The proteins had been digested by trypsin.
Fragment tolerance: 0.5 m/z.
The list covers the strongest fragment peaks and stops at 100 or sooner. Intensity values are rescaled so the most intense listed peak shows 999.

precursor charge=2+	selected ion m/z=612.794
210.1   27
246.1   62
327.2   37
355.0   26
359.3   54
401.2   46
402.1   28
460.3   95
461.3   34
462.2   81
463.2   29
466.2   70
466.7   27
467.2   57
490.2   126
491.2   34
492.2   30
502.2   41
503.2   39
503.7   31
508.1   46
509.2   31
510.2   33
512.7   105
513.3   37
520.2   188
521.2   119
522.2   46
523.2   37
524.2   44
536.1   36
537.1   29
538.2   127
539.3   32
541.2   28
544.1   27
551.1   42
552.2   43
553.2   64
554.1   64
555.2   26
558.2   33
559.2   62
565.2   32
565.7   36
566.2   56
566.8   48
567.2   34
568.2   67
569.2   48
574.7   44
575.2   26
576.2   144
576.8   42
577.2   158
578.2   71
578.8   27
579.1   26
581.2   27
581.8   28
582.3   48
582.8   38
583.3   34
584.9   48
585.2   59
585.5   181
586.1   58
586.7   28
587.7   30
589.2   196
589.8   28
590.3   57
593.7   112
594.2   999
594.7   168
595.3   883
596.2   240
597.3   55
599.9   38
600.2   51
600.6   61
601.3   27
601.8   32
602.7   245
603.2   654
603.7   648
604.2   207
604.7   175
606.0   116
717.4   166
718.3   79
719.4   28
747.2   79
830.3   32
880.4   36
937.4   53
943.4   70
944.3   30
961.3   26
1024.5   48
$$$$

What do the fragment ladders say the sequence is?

The 2+ precursor at m/z 612.794 corresponds to a neutral mass of 1223.573 Da.

Series: y; read from: C-terminus; start: water plus a proton (19.018):
y2 246.1: +227.1 = a gap that could be A + R, or K/Q + V, or L/I + N
y3 359.3: +113.2 = L/I
y4 460.3: +101.0 = T
y5 589.2: +128.9 = E
y6 717.4: +128.2 = K/Q
y7 880.4: +163.0 = Y
y8 937.4: +57.0 = G
y9 1024.5: +87.1 = S
From the last y ion to the intact peptide (MH+): 200.1 = a gap that could be A + E, or L/I + S, or T + V

Putting the steps together: [200.1]SGY(K/Q)ETL[227.1]. This is not a full sequence. Read L as L or I.

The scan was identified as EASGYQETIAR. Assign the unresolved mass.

200.1 Da is EA, whose residues add up to 200.080.
227.1 Da is AR, whose residues add up to 227.138.
Total: 1223.578 Da calculated, 1223.573 Da from the precursor.

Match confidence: 0.99
Ions assigned:
y2 246.1
y3 359.3
y4 460.3
y5 589.2
y6 717.4
y7 880.4
y8 937.4
y9 1024.5
y9^2+ 512.7
b5 508.1
b4-18 327.2
b5-18 490.2
b7-18 747.2
prec-18^2+ 603.7
y4 13C 461.3
b5-18 13C 491.2
y6 13C 718.3